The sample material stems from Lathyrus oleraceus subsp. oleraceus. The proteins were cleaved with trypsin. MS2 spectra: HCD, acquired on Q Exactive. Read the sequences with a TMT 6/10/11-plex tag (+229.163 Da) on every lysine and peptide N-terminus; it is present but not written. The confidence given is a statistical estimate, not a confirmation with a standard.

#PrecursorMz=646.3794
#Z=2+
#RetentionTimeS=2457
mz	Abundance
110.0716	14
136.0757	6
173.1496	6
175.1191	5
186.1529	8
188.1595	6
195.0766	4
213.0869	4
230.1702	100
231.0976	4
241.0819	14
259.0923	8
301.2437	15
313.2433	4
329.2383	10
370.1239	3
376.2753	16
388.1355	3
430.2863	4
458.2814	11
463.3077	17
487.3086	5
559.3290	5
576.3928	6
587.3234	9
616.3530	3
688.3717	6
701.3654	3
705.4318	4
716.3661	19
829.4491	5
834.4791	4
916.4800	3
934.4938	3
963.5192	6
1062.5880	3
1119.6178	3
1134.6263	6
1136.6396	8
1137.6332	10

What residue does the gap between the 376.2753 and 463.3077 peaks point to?
The match is serine (S): gap 87.0324, residue mass 87.0320.

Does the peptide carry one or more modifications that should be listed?
Negative.

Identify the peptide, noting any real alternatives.
  VEEELSK - almost certain

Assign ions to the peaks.
230.1702 whole tag, 301.2437 a1, 329.2383 b1, 370.1239 internal-EEE-H2O, 376.2753 y1, 388.1355 internal-EEE, 430.2863 a2, 458.2814 b2, 463.3077 y2, 559.3290 a3, 576.3928 y3, 587.3234 b3, 688.3717 a4, 705.4318 y4, 716.3661 b4, 829.4491 b5, 834.4791 y5, 916.4800 b6, 963.5192 y6

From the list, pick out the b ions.
b1, b2, b3, b4, b5 and b6.